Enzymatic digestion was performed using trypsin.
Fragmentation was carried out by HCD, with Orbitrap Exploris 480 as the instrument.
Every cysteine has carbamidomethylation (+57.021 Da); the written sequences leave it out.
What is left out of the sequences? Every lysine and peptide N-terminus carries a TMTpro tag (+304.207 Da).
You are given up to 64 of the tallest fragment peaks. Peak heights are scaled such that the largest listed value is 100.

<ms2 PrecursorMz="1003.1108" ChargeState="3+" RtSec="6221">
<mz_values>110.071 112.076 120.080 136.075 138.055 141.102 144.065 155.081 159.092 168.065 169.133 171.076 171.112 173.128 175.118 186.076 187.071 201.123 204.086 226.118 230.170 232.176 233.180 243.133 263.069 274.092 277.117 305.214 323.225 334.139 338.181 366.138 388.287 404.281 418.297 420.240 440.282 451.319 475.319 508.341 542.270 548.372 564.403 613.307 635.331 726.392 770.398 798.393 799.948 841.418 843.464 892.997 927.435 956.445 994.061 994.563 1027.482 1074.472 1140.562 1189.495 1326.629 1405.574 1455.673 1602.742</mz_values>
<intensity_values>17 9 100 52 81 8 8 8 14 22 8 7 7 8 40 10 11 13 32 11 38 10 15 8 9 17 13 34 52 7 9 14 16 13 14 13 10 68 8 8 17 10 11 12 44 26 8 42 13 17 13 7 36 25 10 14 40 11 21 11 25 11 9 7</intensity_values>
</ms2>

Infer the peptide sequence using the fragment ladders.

Precursor at m/z 1003.1108 and 3+, hence neutral mass 3006.311 Da.

We read the y series from the C-terminus, starting from water plus a proton (19.018):
y1 175.118: +156.100 = R
y2 338.181: +163.063 = Y
y4 542.270: +204.089 = a gap that may be F + G (this step gives no order)
y5 613.307: +71.037 = A
y6 726.392: +113.085 = L/I
y7 841.418: +115.026 = D
y8 956.445: +115.027 = D
y9 1027.482: +71.037 = A
y10 1140.562: +113.080 = L/I
y? 1326.629: +186.067 = a gap that may be W, or A + D, or E + G (this step gives no order)
y? 1455.673: +129.044 = E
y? 1602.742: +147.069 = F
Spacing between the final y ion and MH+: 1404.58 = a gap, not read here

b ladder as read from the N-terminus, with a proton (1.007) as the base:
b1 420.240: +419.233 = D with the terminal +304.21
b3 635.331: +215.091 = a gap that may be N + T, or Q + S (this step gives no order)
b4 798.393: +163.062 = Y
b5 927.435: +129.042 = E
b6 1074.472: +147.037 = M(+15.99)
b7 1189.495: +115.023 = D
b9 1405.574: +216.079 = a gap that may be D + T, or E + S (this step gives no order)

Reading, N- to C-terminus: D[215.091]YEM[+15.9949]D[216.079]FE[186.067]LADDLA[204.089]YR (unresolved stretches are given as masses). L = Leu or Ile.

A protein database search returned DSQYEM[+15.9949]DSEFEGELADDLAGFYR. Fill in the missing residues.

The gap of 215.091 is SQ, calculated 215.091.
The gap of 216.079 is SE, calculated 216.075.
The gap of 186.067 is GE, calculated 186.064.
The gap of 204.089 is GF, calculated 204.090.
The whole peptide comes to 3006.304 Da, against 3006.311 measured.

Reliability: 99%
Assignments:
120.080  imm. F
136.075  imm. Y
175.118  y1
187.071  internal-EG
243.133  internal-EL
263.069  internal-M[+15.9949]D
277.117  internal-EF
305.214  tag ion
334.139  internal-FEG
338.181  y2
420.240  b1
542.270  y4
613.307  y5
635.331  b3
726.392  y6
770.398  a4
798.393  b4
841.418  y7
927.435  b5
956.445  y8
1027.482  y9
1074.472  b6
1140.562  y10
1189.495  b7
1326.629  y12
1405.574  b9
1455.673  y13
1602.742  y14